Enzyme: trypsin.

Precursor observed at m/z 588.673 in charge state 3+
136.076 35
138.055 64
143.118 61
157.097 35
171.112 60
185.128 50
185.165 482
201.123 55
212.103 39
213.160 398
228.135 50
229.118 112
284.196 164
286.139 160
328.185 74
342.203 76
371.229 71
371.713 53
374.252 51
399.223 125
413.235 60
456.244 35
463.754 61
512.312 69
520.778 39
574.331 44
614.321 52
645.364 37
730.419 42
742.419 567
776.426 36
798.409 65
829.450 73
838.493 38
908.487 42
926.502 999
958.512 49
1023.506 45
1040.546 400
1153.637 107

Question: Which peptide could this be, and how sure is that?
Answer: VLAVDLLNPSPAAEARK
Confidence: near certain
Runners-up: -

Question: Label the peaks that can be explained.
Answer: 926.502 [y9], 742.419 [y7], 185.165 [a2], 1040.546 [y10], 213.160 [b2], 284.196 [b3], 286.139 [internal AVD], 399.223 [internal LAVD], 229.118 [internal DL], 1153.637 [y11], 342.203 [internal DLL], 328.185 [internal VDL], 829.450 [y8], 463.754 [y9++], 143.118 [internal AV-CO], 171.112 [internal AV], 201.123 [internal DL-CO], 371.713 [y7++], 374.252 [y3], 228.135 [internal LN], 185.128 [internal LA], 574.331 [y5], 908.487 [y9-H2O], 212.103 [internal NP], 520.778 [y10++], 838.493 [b8], 645.364 [y6], 776.426 [y15++], 456.244 [internal DLLN]

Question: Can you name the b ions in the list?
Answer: b2, b3 and b8.